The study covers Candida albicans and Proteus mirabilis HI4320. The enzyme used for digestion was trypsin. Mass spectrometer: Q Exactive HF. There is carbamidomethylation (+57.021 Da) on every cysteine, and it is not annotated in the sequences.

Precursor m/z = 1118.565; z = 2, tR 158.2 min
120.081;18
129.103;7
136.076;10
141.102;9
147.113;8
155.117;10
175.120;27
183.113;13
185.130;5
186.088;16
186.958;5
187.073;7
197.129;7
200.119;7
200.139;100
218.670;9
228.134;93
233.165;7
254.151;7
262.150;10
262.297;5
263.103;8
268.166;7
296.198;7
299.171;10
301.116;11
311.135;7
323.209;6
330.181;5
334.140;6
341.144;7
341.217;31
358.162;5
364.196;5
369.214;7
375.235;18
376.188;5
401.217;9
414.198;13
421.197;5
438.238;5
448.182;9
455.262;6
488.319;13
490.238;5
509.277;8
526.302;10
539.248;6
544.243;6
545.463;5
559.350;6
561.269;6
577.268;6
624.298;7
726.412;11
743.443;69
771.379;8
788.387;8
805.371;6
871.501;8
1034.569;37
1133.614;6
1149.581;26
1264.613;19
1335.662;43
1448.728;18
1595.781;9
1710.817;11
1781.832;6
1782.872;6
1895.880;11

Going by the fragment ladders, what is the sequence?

The 2+ precursor ion, m/z 1118.565, has neutral mass 2235.115 Da.

y series read C-terminus first; origin at water plus a proton (19.018):
y1 175.120: +156.102 = R
y2 262.150: +87.030 = S
y3 375.235: +113.085 = L/I
y4 488.319: +113.084 = L/I
y5 559.350: +71.031 = A
y7 743.443: +184.093 = a mass that would fit P + S
y8 871.501: +128.058 = Q
y9 1034.569: +163.068 = Y
y10 1149.581: +115.012 = D
y11 1264.613: +115.032 = D
y12 1335.662: +71.049 = A
y13 1448.728: +113.066 = L/I
y14 1595.781: +147.053 = F
y15 1710.817: +115.036 = D
y17 1895.880: +185.063 = a mass that would fit A + N, or G + Q
How far from the last y ion to MH+? 340.24 = a gap (residues unknown)

b series, N-terminal end first, starting from the mass of a proton (1.007):
b2 228.134: +227.127 = a mass that would fit A + R, or L/I + N, or Q + V
b3 341.217: +113.083 = L/I
b4 455.262: +114.045 = N
b5 526.302: +71.040 = A
b7 788.387: +262.085 = a mass that would fit D + F, or M + M

Putting the steps together: [gap 227.127]LNADFLADDYQ[gap 184.093]ALLSR. This is not a full sequence. Each L may be isoleucine.

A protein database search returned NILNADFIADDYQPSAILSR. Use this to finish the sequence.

NI accounts for the 227.127 gap (calc. 227.127).
PS accounts for the 184.093 gap (calc. 184.085).
Total: 2235.117 Da calculated, 2235.115 Da from the precursor.

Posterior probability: 99%
Peak identities:
120.081 → immonium F
136.076 → immonium Y
175.120 → y1
185.130 → IA internal
186.088 → NA internal
187.073 → AD internal
200.139 → a2
228.134 → b2
262.150 → y2
263.103 → DF internal
299.171 → LNA internal
301.116 → NAD internal
323.209 → b3-H2O
334.140 → ADF internal
341.217 → b3
369.214 → PSAI internal
375.235 → y3
376.188 → DFI internal
414.198 → LNAD internal
438.238 → b4-NH3
448.182 → NADF internal
455.262 → b4
488.319 → y4
509.277 → b5-NH3
526.302 → b5
559.350 → y5
624.298 → b6-NH3
726.412 → y7-NH3
743.443 → y7
771.379 → b7-NH3
788.387 → b7
871.501 → y8
1034.569 → y9
1149.581 → y10
1264.613 → y11
1335.662 → y12
1448.728 → y13
1595.781 → y14
1710.817 → y15
1895.880 → y17